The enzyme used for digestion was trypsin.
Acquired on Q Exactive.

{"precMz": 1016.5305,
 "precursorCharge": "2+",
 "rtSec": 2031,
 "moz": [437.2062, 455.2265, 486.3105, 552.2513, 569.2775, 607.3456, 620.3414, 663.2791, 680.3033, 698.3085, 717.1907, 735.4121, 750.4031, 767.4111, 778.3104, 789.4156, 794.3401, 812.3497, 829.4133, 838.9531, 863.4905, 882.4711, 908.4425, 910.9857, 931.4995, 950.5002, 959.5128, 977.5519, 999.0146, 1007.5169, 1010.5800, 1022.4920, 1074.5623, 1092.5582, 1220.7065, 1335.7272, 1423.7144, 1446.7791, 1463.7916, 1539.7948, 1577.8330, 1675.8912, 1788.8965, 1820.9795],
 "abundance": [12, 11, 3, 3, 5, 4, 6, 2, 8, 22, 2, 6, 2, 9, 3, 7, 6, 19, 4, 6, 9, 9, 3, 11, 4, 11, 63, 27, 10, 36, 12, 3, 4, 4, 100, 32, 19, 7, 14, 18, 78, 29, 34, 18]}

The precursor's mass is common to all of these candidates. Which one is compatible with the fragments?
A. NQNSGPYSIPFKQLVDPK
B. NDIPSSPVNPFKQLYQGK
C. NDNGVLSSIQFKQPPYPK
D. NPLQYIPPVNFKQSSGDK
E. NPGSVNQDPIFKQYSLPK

NPGSVNQDPIFKQYSLPK (E).

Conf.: 0.99
Peak annotations: 607.3456 is y5, 735.4121 is y6, 863.4905 is y7, 1010.5800 is y8, 1220.7065 is y10, 1335.7272 is y11, 1463.7916 is y12, 1577.8330 is y13, 789.4156 is y13(2+), 838.9531 is y14(2+), 882.4711 is y15(2+), 1820.9795 is y16, 910.9857 is y16(2+), 959.5128 is y17(2+), 455.2265 is b5, 569.2775 is b6, 812.3497 is b8, 1022.4920 is b10, 1788.8965 is b16, 1446.7791 is y12-NH3, 950.5002 is y17-H2O(2+), 437.2062 is b5-H2O, 552.2513 is b6-NH3, 680.3033 is b7-NH3, 794.3401 is b8-H2O, 829.4133 is b15-H2O(2+), 1007.5169 is precursor-H2O(2+), 486.3105 is PIFK internal